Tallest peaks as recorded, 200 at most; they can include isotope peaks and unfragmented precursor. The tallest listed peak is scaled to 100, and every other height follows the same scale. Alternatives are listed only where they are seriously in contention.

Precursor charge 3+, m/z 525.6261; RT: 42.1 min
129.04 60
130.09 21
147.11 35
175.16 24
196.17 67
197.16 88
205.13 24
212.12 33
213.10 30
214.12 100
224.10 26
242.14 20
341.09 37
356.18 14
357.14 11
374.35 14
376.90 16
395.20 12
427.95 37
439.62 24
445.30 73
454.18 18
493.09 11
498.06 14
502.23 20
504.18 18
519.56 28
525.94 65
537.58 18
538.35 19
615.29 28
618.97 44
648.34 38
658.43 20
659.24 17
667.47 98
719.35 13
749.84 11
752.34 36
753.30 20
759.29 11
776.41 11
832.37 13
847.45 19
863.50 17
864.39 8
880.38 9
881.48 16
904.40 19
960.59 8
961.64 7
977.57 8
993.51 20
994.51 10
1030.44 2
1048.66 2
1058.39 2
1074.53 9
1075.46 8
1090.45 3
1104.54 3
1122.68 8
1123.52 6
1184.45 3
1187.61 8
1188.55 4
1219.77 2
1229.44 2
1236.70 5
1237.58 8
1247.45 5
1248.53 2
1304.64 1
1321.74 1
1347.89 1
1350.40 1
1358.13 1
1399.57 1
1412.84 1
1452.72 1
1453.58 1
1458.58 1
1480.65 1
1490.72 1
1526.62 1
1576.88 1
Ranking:
  QLPNELQHLQNLK (confidence 99%)
Modified residues: none; Precursor error: -0.7 ppm; Share of listed intensity explained: 49%; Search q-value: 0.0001; Protein match: Leucine-rich repeat-containing protein 40 (lrrc40, Q6GPJ5); Position in protein: 142-154; Measured neutral mass: 1573.856 Da
Annotation:
- 129.04: y1-H2O
- 147.11: y1
- 214.12: a2
- 224.10: b2-H2O
- 242.14: b2 or y2-H2O
- 356.18: y3-H2O
- 374.35: y3
- 376.90: y6++
- 445.30: y11+++
- 502.23: y4
- 519.56: precursor-H2O+++
- 537.58: b9++
- 615.29: y5
- 618.97: y10++
- 658.43: b11++ or y11-H2O++
- 667.47: y11++
- 752.34: y6
- 753.30: y6 13C
- 863.50: y7-NH3
- 864.39: y7-NH3 13C
- 880.38: y7
- 960.59: b8
- 993.51: y8
- 994.51: y8 13C
- 1104.54: y9-H2O
- 1122.68: y9
- 1123.52: y9 13C
- 1184.45: b10-NH3
- 1236.70: y10

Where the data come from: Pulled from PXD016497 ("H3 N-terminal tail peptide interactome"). Organism of origin: Xenopus laevis. The sample: material: egg extract; extract: biotinylated H3.3 N-terminal tail peptide pull-down, streptavidin beads. Enzyme used for proteolysis: trypsin. For these measurements the instrument was Orbitrap Fusion and fragmentation was done by HCD. Expect fragment mass errors of up to 0.5 m/z.